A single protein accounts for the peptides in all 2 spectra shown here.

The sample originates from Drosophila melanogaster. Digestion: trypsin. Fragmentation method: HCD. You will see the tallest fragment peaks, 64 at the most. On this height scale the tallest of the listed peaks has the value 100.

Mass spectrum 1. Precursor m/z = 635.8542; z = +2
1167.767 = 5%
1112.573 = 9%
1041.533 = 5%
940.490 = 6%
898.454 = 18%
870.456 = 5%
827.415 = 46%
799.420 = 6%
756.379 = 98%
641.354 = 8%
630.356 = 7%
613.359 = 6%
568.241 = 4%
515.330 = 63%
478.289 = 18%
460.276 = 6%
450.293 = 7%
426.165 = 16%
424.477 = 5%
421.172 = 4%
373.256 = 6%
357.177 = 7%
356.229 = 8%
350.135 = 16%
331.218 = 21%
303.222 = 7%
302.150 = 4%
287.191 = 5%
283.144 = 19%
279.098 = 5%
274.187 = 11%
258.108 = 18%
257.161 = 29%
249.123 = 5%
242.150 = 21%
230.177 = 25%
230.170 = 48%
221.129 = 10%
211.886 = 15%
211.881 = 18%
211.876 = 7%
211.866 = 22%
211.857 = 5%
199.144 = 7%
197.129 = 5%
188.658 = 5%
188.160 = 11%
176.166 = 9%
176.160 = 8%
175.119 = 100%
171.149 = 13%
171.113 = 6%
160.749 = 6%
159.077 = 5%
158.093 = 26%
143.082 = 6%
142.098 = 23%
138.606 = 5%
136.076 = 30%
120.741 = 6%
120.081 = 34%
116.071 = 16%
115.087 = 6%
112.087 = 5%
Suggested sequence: [+229.1629]-TFYDAAVVR [0.99]
Assignments: R-NH3 immonium 112.087 | internal-AA-CO 115.087 | F immonium 120.081 | Y immonium 136.076 | internal-AA 143.082 | y1-NH3 158.093 | internal-AV 171.113 | internal-VV-CO 171.149 | y1 175.119 | internal-VV 199.144 | cleaved tag 230.170 | internal-AAV 242.150 | y2-NH3 257.161 | internal-DAA 258.108 | y2 274.187 | internal-YD 279.098 | a1 303.222 | b1 331.218 | internal-YDA 350.135 | y3-NH3 356.229 | internal-DAAV 357.177 | y3 373.256 | internal-YDAA 421.172 | internal-FYD 426.165 | a2 450.293 | b2-H2O 460.276 | b2 478.289 | y5 515.330 | a3 613.359 | y6 630.356 | b3 641.354 | b4 756.379 | a5 799.420 | b5 827.415 | a6 870.456 | b6 898.454 | y8 940.490

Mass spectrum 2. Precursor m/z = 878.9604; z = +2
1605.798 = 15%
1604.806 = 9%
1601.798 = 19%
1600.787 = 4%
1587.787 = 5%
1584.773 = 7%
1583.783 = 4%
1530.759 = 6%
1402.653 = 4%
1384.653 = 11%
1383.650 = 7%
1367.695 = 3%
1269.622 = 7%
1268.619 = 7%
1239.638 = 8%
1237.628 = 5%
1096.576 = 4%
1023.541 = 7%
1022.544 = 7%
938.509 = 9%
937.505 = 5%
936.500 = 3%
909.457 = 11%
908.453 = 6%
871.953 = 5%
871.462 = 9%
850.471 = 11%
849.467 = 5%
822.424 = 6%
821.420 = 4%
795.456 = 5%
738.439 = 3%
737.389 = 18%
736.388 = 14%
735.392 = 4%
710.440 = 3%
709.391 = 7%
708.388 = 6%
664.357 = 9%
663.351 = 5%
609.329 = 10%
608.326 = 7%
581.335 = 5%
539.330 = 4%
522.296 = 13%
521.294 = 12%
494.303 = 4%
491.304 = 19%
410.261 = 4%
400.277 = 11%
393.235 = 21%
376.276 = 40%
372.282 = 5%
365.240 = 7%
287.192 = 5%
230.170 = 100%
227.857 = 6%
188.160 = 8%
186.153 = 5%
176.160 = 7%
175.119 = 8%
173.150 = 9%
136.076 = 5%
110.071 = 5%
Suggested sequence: [+229.1629]-YQSQLSSAGDDK[+229.1629] [0.99]
Assignments: Y immonium 136.076 | cleaved tag 230.170 | a1 365.240 | y1 376.276 | b1 393.235 | y2 491.304 | b2 521.294 | b3 608.326 | y4 663.351 | a4 708.388 | b4 736.388 | y6 821.420 | b5 849.467 | y7 908.453 | b6 936.500 | b7 1023.541

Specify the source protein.
ATP synthase F(1) complex subunit delta, mitochondrial (ATPsyndelta, Q9W2X6).

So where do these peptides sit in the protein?
TFYDAAVVR (37-45), YQSQLSSAGDDK (126-137).

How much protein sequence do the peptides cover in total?
21 of 157 residues covered (13%).